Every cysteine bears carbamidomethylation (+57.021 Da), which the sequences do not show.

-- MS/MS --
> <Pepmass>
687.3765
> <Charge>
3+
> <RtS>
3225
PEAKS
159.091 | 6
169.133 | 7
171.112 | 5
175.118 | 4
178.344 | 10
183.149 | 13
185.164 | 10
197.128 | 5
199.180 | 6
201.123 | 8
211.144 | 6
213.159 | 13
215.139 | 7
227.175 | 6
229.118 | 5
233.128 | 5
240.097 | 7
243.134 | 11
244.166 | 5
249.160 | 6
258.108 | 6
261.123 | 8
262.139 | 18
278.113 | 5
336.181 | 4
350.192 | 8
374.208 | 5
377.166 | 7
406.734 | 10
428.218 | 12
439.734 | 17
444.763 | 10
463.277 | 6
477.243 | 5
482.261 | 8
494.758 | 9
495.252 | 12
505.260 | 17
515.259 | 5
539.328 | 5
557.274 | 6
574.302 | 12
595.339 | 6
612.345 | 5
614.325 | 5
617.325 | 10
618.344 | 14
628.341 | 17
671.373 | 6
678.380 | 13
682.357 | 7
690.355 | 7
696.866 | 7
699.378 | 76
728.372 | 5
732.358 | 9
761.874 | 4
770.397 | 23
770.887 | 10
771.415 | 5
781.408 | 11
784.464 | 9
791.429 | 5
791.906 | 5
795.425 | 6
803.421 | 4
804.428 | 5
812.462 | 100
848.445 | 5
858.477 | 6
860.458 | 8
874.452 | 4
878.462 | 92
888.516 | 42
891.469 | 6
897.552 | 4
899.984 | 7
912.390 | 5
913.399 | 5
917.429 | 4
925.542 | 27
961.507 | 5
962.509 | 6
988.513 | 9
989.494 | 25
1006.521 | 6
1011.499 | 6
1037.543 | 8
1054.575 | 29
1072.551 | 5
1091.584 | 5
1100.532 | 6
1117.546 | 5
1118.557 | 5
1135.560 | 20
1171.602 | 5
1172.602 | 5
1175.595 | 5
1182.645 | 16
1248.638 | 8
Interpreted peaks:
812.462: b(7)
878.462: y(7)
699.378: b(6)
925.542: b(8)
989.494: y(8)-17
1135.560: y(9)
262.139: y(2)
439.734: y(7)^2
628.341: b(5)
505.260: y(4)
1182.645: b(10)
618.344: y(5)
495.252: y(8)-17^2
781.408: y(6)
243.134: int LE
406.734: b(7)^2
617.325: int PYIKD
732.358: int PYIKDD
988.513: y(8)-18
494.758: y(8)-18^2
784.464: a(7)
350.192: b(6)^2
860.458: y(7)-18
1248.638: y(10)
201.123: int SL
261.123: int PY
377.166: y(3)
240.097: int EQ-18
682.357: b(6)-17
215.139: int LE-28
899.984: b(15)^2
199.180: int LL-28
227.175: int LL
795.425: b(7)-17
891.469: b(15)-17^2
258.108: int EQ
463.277: b(8)^2
1006.521: y(8)
1118.557: y(9)-18 isotope
229.118: int LD
374.208: int PYI
1117.546: y(9)-18
233.128: int PY-28
515.259: b(4)
874.452: y(15)^2
897.552: a(8)
Shortlist:
  [Carbamyl]-RLDSLALLEQPYIKDDK: 70%

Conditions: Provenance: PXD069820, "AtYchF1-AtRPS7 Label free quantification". Biological source: Arabidopsis thaliana. The sample: material: whole seedlings; time: 11 days old. Digestion protease: trypsin. The mass spectrometer used was Orbitrap Fusion Lumos, with HCD as the fragmentation method.